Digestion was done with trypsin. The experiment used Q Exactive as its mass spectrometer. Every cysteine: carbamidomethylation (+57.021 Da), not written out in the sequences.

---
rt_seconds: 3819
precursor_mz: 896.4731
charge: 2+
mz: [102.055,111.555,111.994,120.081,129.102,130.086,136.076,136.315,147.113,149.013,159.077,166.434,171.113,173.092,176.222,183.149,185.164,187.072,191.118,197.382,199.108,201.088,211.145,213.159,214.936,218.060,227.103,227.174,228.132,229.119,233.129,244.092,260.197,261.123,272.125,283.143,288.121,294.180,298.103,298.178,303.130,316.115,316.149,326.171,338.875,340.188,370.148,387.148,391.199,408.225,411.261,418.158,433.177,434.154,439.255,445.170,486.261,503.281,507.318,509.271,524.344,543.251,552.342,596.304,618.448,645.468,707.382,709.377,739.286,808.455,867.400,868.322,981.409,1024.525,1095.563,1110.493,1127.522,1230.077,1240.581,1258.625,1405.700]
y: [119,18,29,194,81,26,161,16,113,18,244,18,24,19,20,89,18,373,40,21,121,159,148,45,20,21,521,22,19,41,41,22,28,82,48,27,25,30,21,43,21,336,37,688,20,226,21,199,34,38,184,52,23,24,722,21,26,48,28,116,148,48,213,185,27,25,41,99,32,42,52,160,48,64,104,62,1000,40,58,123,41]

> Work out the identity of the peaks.
ion	m/z
y1 +K	147.113
y2 +I	260.197
y4 +NE	503.281
y6 +GF	707.382
y7 +C	867.400
y9 +PY	1127.522
b2 +IP	211.145
b3 +E	340.188
b4 +V	439.255
b5 +L	552.342
y1-H2O	129.102
y1-NH3	130.086
y4-NH3	486.261
y9-NH3	1110.493
a2	183.149
a4	411.261
a5	524.344
internal-PEV	326.171
internal-PYCGFN	739.286
immonium E	102.055
immonium F	120.081
immonium Y	136.076

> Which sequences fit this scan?
IPEVLIPYCGFNEIK, 99%

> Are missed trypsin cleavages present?
None present.

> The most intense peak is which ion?
The signal at m/z 1127.522 is annotated y9: the last 9 residues (PYCGFNEIK), charge 1+.